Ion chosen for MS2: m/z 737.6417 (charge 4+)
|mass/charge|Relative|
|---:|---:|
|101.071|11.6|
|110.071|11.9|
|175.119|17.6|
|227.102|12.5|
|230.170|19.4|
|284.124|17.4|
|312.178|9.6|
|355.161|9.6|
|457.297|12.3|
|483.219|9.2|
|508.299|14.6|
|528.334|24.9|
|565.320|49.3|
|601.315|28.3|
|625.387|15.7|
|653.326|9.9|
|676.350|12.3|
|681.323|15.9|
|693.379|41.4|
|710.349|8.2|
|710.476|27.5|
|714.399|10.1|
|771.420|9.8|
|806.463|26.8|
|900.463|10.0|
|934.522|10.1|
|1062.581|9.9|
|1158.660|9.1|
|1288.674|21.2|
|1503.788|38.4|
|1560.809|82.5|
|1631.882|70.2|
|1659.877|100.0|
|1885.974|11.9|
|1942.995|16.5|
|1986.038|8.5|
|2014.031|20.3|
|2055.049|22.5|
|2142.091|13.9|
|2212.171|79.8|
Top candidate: [+229.1629]-NAGEIGEMK[+229.1629]DGVPEGAQLQGPVHR, very strong
Mods: a TMT 6/10/11-plex tag on the N-terminus and a TMT 6/10/11-plex tag on K9; Formula: C120[13C]8H209N35[15N]2O40S; Theoretical neutral mass: 2946.5387 Da; Mass error: -0.4 ppm; Matched intensity: 76%; Backbone bonds with an ion: 16 of 23; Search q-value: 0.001; From protein: Isoform 2 of Y-box-binding protein 3 (YBX3, P16989-2); Location: 191-214; Organism: Homo sapiens; Precursor neutral mass: 2946.538 Da
Peaks accounted for: y1+ +R at 175.119; y2+ +H at 312.178; y4+ +PV at 508.299; y5+ +G at 565.320; y6+ +Q at 693.379; y7+ +L at 806.463; y8+ +Q at 934.522; y10+ +GA at 1062.581; y12+ +PE at 1288.674; b4+ at 601.315; b5+ +I at 714.399; b6+ +G at 771.420; b7+ +E at 900.463; b10+ +MK[+229.1629]D at 1503.788; b11+ +G at 1560.809; b12+ +V at 1659.877; b14+ +PE at 1885.974; b15+ +G at 1942.995; b16+ +A at 2014.031; b17+ +Q at 2142.091; y6-NH3+ at 676.350; a12+ at 1631.882; a16+ at 1986.038; internal-PE at 227.102; internal-PEG at 284.124; internal-PEGA at 355.161; internal-PEGAQ at 483.219; immonium Q at 101.071; immonium H at 110.071; intact tag at 230.170

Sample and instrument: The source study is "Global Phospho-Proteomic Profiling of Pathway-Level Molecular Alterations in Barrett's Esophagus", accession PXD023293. Organism(s): Homo sapiens. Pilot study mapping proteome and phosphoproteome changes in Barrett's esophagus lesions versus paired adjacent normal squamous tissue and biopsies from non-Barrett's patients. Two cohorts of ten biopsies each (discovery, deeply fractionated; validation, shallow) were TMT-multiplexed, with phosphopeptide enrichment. Recorded for this sample: material: esophageal biopsy; multiplexed: Barrett's esophagus, paired adjacent normal and non-Barrett's control biopsies. Digestion enzyme: trypsin. Analysis was carried out on Q Exactive HF-X. Fragment peaks have been charge-reduced to 1+ wherever their charge could be determined.